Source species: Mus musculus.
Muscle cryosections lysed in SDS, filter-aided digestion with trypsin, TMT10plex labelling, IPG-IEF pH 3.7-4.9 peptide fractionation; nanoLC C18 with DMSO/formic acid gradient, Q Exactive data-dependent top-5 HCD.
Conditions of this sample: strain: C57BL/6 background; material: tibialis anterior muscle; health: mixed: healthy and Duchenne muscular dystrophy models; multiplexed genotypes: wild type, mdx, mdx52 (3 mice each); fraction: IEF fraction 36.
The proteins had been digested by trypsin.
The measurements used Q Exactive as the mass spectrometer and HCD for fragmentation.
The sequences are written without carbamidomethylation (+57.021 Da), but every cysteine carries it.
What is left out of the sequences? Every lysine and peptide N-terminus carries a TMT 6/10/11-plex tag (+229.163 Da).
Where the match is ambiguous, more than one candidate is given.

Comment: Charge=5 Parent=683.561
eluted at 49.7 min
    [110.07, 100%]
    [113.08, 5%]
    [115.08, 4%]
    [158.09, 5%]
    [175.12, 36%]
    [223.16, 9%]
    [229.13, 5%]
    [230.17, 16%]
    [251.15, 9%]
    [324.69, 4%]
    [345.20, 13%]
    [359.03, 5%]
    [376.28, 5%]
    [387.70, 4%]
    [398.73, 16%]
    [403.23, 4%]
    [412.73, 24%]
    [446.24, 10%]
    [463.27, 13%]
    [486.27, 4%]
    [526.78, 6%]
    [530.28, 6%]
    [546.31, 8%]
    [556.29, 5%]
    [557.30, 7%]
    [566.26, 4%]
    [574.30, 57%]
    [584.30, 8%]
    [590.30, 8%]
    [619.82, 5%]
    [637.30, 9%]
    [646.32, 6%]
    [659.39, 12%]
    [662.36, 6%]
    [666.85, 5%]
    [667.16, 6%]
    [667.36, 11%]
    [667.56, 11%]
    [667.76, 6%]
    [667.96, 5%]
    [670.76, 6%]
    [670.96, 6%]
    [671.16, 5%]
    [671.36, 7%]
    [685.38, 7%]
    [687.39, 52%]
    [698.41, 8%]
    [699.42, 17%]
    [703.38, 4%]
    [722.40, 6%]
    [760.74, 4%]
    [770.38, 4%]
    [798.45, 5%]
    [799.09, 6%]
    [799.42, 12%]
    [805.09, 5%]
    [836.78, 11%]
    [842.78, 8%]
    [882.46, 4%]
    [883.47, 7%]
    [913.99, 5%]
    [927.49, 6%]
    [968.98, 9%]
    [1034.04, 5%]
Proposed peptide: DTQLHLDDALRGQEDLKEQLAM[+31.9898]VER, probable, 90%
Chemical formula: C138[13C]8H243N39[15N]2O50S
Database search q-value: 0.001
Precursor neutral mass: 3412.769 Da
Fragment annotation:
- 110.07: immonium H
- 574.30: b3
- 687.39: b4
- 175.12: y1
- 412.73: b5(2+)
- 230.17: whole tag
- 345.20: b1
- 659.39: a4
- 446.24: b2
- 637.30: y5
- 968.98: b15(2+)
- 223.16: internal LH-CO
- 251.15: internal LH
- 584.30: b8(2+)
- 546.31: a3
- 646.32: b15(3+)
- 526.78: b7(2+)
- 556.29: b3-H2O
- 619.82: b9(2+)
- 158.09: y1-NH3
- 403.23: y3
- 566.26: y4